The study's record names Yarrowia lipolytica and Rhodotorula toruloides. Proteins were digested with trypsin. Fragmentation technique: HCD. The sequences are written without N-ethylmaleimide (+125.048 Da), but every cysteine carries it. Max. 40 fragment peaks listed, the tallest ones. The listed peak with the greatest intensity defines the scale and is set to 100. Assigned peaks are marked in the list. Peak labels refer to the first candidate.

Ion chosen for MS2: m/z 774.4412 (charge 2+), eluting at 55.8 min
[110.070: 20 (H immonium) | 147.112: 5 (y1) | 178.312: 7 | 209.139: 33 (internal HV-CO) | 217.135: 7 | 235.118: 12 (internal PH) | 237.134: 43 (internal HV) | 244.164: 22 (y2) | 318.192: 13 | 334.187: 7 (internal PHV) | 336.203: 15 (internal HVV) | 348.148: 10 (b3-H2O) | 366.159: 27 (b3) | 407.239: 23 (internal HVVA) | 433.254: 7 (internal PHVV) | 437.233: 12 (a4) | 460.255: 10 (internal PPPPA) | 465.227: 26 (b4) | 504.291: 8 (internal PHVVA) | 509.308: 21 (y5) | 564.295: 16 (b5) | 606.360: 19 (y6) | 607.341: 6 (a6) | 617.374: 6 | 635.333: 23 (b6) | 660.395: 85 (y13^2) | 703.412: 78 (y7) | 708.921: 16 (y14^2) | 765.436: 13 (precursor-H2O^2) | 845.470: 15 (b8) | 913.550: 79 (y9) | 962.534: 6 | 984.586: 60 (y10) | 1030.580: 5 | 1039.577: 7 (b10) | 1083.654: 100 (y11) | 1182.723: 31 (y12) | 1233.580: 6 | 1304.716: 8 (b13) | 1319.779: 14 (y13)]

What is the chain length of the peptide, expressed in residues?
The peptide has 15 residues.

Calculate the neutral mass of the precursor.
Neutral mass = 2 × (m/z − 1.00728) = 1546.868 Da.

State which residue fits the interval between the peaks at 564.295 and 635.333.
It works out to 71.038, which fits alanine (A) (residue mass 71.037).

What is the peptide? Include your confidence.
MPHVVAPLPPPPAPK
Estimated confidence: firm, 99%